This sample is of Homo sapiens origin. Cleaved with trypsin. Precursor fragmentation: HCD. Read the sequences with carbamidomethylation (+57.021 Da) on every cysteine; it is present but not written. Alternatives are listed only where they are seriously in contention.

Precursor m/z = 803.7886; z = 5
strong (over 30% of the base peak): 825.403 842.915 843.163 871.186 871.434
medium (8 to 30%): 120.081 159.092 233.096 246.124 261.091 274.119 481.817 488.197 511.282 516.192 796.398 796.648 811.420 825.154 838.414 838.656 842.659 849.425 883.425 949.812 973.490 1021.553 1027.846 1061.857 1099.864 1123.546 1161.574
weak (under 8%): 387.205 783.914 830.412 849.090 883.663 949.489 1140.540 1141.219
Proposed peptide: EMSWIADTYASTIGHYDINAHACVTGKPISQGGIHGR selected as M+1
Probability correct: 0.55
Could also be: EMSWIADTYASTIGHYDIN[Deamidated]AHACVTGKPISQGGIHGR (confidence 0.05)
Either deamidation, or the instrument picked a heavier isotope.
Assignments under the best match:
- 811.42: y8
- 1021.55: y10
- 511.28: y10^2
- 783.91: y15^2
- 849.09: y24^3
- 261.09: b2
- 516.19: b4-18
- 233.10: a2
- 159.09: Imm-W
- 849.43: y24^3 13C